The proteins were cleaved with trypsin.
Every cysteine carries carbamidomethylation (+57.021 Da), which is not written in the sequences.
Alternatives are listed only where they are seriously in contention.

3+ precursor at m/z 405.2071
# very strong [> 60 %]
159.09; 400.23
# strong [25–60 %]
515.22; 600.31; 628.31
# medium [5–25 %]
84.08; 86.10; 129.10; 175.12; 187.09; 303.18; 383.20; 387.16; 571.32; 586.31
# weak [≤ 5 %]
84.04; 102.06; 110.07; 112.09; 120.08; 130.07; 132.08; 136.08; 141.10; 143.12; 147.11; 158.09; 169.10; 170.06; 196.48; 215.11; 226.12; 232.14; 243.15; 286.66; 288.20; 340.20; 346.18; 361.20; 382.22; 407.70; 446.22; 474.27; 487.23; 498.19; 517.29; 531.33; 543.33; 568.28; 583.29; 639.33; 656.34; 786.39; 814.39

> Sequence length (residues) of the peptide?
Its length is 10 residues.

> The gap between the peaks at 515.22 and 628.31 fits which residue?
The distance between the peaks is 113.09, which fits the residue mass of leucine or isoleucine (L/I), 113.08.

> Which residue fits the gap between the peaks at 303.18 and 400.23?
The step is 97.05; proline (P) has residue mass 97.05 and matches it.

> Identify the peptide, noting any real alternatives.
RDDQLWPAGR [0.99]

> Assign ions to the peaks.
imm(Q-17) at 84.04; imm(L/I) at 86.10; imm(R-17) at 112.09; int. PA-28 at 141.10; y1-17 at 158.09; imm(W) at 159.09; int. PA at 169.10; y1 at 175.12; y2-17 at 215.11; int. PAG at 226.12; y2 at 232.14; y3 at 303.18; y4-18 at 382.22; y4-17 at 383.20; b3 at 387.16; y4 at 400.23; b6^2 at 407.70; a4 at 487.23; b4-17 at 498.19; b4 at 515.22; y5 at 586.31; a5 at 600.31; b5 at 628.31; a6 at 786.39; b6 at 814.39

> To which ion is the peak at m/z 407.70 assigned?
The signal at m/z 407.70 corresponds to b6^2, namely the first 6 residues (RDDQLW), charge 2+.

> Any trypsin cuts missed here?
Missed after R1; count 1.